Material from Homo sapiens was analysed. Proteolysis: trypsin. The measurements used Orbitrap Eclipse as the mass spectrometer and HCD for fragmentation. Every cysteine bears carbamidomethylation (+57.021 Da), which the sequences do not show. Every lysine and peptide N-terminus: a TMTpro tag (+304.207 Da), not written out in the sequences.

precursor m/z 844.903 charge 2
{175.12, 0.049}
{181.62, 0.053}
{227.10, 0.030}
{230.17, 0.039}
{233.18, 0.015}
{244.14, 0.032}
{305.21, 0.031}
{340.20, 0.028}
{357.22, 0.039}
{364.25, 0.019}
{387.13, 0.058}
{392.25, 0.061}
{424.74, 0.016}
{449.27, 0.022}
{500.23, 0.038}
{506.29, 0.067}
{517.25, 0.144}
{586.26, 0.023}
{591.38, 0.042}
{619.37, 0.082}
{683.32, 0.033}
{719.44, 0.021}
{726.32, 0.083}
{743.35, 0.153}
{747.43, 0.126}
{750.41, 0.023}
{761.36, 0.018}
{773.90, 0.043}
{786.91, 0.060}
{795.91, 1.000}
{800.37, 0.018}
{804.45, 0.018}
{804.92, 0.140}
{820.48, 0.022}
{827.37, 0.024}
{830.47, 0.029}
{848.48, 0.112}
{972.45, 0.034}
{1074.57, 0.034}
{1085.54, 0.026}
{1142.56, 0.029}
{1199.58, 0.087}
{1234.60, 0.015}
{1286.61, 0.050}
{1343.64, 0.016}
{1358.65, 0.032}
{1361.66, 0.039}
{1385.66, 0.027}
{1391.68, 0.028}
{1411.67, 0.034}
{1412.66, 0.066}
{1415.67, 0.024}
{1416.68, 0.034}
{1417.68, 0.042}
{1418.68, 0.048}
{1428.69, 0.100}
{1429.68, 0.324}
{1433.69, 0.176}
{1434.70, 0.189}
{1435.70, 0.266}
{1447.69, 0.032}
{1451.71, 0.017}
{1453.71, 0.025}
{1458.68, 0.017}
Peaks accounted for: 175.12 y1, 227.10 PE internal, 244.14 y2-H3PO4, 305.21 intact tag, 357.22 y3-H3PO4, 364.25 a1, 387.13 PEC internal, 392.25 b1, 449.27 b2, 506.29 b3, 517.25 y4-H3PO4, 591.38 a4, 619.37 b4, 719.44 a5, 743.35 y6-H3PO4, 747.43 b5, 795.91 p-H3PO4^2, 820.48 a6, 830.47 b6-H2O, 848.48 b6, 972.45 y8-H3PO4, 1074.57 b8, 1085.54 y9-H3PO4, 1142.56 y10-H3PO4, 1199.58 y11-H3PO4, 1234.60 b9
Call: SGGLQTPECLS(+79.97)R
Confidence in the match: almost certain, 99%
Modified residues: phosphorylation on S11; Theoretical neutral mass: 1687.7925 Da; Explained intensity: 51%; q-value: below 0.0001; From protein: Forkhead box protein K1 (FOXK1, P85037); Protein positions: 431-442; Species: Homo sapiens; Measured neutral mass: 1687.791 Da; Order taken from the database: P7-E8, L10-S11